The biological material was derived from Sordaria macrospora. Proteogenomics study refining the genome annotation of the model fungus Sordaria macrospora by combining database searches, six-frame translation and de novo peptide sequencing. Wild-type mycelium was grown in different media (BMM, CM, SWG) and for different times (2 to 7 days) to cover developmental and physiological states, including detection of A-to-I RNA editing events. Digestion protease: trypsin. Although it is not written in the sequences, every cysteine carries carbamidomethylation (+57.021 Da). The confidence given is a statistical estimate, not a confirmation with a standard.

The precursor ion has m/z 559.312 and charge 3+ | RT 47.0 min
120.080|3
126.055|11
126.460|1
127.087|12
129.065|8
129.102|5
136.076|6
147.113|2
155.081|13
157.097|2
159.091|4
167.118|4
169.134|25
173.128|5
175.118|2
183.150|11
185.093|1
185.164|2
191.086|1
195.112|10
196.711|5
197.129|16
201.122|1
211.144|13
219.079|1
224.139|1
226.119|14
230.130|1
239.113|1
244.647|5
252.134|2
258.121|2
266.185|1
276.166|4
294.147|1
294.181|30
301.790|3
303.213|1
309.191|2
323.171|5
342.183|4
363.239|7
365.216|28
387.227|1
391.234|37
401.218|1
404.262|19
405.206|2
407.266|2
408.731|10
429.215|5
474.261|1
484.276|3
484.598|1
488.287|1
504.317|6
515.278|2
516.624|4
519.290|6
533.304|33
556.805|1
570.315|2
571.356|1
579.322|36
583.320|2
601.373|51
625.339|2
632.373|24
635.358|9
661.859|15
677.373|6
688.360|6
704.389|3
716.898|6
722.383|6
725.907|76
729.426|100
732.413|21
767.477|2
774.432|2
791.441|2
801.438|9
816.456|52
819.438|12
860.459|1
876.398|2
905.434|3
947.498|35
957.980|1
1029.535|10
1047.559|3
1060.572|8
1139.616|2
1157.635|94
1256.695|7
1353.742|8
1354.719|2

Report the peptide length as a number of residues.
16 residues.

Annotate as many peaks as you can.
b8+ at 729.426, y10+ at 1157.635, y13++ at 725.907, y7+ at 816.456, internal-PPPVPL at 601.373, internal-PPPV at 391.234, y10++ at 579.322, b10+ at 947.498, y4+ at 533.304, internal-PPV at 294.181, y6++ at 365.216, internal-PV-CO at 169.134, y5+ at 632.373, y3+ at 404.262, internal-PV at 197.129, b3+ at 226.119, internal-GP at 155.081, internal-PL at 211.144, internal-GP-CO at 127.087, internal-PL-CO at 183.150, y7++ at 408.731, internal-PP at 195.112, internal-PPVPLM at 635.358, y9+ at 1060.572, y12+ at 1353.742, b2+ at 129.065, y11+ at 1256.695, y13-H2O++ at 716.898, y12++ at 677.373, b6+ at 519.290, internal-PPVPL at 504.317, b4+ at 323.171, internal-PLMS at 429.215, y1-H2O+ at 129.102, internal-PP-CO at 167.118, y14+++ at 516.624, internal-PLM at 342.183, y13+++ at 484.276, internal-PVPLMS at 625.339, internal-PVETR at 583.320, y10-H2O++ at 570.315, internal-GPP at 252.134, y10-H2O+ at 1139.616, internal-SP-CO at 157.097, y1+ at 147.113, internal-PVPL at 407.266, y14++ at 774.432, y2+ at 303.213, internal-SP at 185.093, internal-PPPVP at 488.287, internal-MS at 219.079, b9+ at 860.459, internal-MS-CO at 191.086

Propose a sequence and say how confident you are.
  AGPPPVPLMSPVETRK, probability 99%